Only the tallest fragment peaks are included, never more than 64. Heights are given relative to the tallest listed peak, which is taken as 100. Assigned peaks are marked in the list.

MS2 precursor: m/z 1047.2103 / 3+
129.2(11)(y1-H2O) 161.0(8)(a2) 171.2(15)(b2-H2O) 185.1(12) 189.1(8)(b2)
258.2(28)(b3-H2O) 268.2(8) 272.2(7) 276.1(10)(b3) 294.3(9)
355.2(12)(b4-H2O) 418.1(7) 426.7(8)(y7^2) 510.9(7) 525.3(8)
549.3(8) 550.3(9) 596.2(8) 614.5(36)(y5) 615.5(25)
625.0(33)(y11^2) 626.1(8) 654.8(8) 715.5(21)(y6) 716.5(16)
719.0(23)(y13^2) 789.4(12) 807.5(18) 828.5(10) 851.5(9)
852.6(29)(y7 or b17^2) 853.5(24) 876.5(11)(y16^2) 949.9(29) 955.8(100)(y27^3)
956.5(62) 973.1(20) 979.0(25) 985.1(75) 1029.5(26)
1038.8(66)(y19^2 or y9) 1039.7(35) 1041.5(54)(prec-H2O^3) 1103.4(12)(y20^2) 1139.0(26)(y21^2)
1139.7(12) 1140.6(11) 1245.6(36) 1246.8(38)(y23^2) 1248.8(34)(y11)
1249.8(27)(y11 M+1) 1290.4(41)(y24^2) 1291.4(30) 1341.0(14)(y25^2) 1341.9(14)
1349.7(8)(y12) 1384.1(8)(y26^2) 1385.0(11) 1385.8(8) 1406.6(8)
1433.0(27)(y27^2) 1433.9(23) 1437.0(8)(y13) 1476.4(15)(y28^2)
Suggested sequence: STSPSTSSEAEPVKTVDSTPLSVHTPTLRK
Match confidence: 99%
Modifications: none
Error: +1.5 ppm
Matched intensity: 53%
Bonds covered: 15 of 29
Taxon: Homo sapiens

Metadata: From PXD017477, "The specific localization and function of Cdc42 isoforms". Source organism: Homo sapiens. Protease used: trypsin. Instrument: Orbitrap Fusion (fragmentation by HCD). Fragments were measured at unit resolution, so match them within 0.5 m/z.